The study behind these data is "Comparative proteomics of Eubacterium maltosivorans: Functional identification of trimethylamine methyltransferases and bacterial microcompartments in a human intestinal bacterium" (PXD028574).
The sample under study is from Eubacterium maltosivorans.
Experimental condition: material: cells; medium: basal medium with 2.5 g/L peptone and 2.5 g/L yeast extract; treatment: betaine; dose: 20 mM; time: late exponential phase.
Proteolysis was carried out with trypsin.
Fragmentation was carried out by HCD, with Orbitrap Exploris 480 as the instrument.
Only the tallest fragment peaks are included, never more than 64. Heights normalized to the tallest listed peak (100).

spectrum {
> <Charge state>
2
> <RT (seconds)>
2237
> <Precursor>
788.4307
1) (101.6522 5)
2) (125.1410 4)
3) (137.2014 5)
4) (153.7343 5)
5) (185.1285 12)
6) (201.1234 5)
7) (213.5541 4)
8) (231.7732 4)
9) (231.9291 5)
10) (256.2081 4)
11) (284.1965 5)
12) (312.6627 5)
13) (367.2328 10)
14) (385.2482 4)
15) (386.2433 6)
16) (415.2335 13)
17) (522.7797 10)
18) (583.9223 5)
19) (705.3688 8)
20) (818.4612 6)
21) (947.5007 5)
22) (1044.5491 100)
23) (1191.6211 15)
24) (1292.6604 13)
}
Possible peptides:
1) LAVTFPEIAVMQTR | 99%
Modifications: none; Mass error: -1.4 ppm; Matched intensity: 75%; Bonds covered: 7 of 13; Protein match: Pyruvate, phosphate dikinase (CPZ25_001755, A0A4V1GLK3); Protein positions: 668-681; Residues whose order the peaks leave open: L1-A2, A9-R14
Interpreted peaks:
* 705.3688 = y6
* 818.4612 = y7 +I
* 947.5007 = y8 +E
* 1044.5491 = y9 +P
* 522.7797 = y9(2+)
* 1191.6211 = y10 +F
* 1292.6604 = y11 +T
* 185.1285 = b2 +LA
* 284.1965 = b3 +V
* 385.2482 = b4 +T
* 367.2328 = b4-H2O
* 201.1234 = internal-VT